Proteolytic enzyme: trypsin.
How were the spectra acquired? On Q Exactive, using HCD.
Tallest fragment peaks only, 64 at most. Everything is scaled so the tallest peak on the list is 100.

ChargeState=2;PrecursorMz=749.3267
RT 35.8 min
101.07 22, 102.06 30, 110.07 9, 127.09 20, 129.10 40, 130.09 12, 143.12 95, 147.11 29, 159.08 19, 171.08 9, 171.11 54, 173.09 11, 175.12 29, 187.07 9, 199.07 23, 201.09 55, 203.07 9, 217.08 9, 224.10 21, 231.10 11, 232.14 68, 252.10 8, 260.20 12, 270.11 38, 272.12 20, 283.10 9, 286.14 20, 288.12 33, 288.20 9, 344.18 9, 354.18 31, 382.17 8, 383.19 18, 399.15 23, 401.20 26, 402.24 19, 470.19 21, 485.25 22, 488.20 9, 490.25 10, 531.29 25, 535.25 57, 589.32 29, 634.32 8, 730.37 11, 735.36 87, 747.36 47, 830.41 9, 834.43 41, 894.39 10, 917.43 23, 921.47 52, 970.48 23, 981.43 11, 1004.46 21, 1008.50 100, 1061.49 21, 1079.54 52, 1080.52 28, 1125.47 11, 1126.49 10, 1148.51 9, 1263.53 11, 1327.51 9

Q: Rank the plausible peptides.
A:
1) GLDSGSSM(ox)SEENLR - firm

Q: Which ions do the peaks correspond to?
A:
  175.12 y1+
  288.20 y2+
  402.24 y3+
  531.29 y4+
  747.36 y6+
  894.39 y7+
  981.43 y8+
  1125.47 y10+
  171.11 b2+
  286.14 b3+
  917.43 y8-CH4SO+
  1004.46 y9-CH4SO+
  1061.49 y10-CH4SO+
  1148.51 y11-CH4SO+
  143.12 a2+
  102.06 immonium E

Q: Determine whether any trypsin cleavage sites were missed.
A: Zero.

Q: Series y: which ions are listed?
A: y1, y2, y3, y4, y6, y7, y8 and y10.